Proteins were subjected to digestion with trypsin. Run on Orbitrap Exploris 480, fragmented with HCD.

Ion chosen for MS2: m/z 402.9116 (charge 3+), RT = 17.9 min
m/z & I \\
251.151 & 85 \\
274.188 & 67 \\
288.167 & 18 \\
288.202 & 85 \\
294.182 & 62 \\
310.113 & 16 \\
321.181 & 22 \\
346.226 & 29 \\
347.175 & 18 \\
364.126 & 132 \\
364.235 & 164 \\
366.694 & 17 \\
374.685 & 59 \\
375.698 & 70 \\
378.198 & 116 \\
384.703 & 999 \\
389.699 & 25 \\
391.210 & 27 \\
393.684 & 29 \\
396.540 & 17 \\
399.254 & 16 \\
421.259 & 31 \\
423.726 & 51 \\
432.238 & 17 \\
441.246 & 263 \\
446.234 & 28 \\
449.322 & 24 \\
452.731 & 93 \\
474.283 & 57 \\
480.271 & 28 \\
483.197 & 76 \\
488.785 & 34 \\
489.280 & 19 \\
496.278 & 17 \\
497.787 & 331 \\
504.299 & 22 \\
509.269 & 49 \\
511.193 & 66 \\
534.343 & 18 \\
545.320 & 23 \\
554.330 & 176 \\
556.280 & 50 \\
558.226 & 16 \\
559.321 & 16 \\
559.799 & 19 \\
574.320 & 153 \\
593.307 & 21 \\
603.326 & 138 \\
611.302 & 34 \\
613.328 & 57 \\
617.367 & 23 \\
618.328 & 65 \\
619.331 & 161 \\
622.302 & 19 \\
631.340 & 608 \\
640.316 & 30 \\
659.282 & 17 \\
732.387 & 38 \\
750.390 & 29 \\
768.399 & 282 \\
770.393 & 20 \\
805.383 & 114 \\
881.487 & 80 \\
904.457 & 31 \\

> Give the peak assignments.
384.703 y8 2+, 631.340 y7, 497.787 y10 2+, 768.399 y8, 441.246 y9 2+, 554.330 y11 2+, 364.235 LLH internal, 574.320 y6, 378.198 y4, 251.151 LH internal, 881.487 y9, 375.698 y8-H2O 2+, 613.328 y7-H2O, 488.785 y10-H2O 2+, 421.259 LLHG internal, 750.390 y8-H2O, 391.210 HGPV internal, 545.320 y11-H2O 2+, 432.238 y9-H2O 2+

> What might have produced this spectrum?
VILLHGPVGSSK [high]
Likely interfering peptide: STLVGHDTFTK (3+, m/z 402.54): 496.278 y4, 611.302 y5, 805.383 y7, 904.457 y8